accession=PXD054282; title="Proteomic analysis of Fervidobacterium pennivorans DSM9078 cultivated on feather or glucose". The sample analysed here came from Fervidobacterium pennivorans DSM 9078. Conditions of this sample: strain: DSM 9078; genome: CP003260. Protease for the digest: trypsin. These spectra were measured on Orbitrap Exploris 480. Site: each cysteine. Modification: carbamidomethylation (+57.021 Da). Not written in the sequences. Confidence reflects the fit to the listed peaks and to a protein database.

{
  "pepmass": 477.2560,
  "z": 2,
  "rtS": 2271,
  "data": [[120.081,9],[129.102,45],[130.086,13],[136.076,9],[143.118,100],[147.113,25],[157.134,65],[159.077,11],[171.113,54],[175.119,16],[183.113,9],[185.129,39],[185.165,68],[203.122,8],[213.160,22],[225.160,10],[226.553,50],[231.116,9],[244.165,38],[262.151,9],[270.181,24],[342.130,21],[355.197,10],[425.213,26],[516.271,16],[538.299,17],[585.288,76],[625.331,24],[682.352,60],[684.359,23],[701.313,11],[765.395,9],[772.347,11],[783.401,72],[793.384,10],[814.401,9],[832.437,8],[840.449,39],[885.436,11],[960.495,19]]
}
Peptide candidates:
1. GLTGSLYSR, 0.99
PTMs: none
Calculated monoisotopic mass: 952.4978 Da
Intensity explained: 39%
Bond coverage: 7 of 8
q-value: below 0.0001
Protein match: L-glutamate gamma-semialdehyde dehydrogenase (Ferpe_1995, H9UEV0)
Residues: 452-460
Measured neutral mass: 952.497 Da
Peptide ends: one end was not made by the enzyme
Stretches of unproven order: G1-L2
Assigned peaks: 136.076 imm. Y, 143.118 a2, 171.113 b2, 175.119 y1, 244.165 a3, 262.151 y2, 425.213 y3, 538.299 y4, 625.331 y5, 682.352 y6, 765.395 y7-H2O, 783.401 y7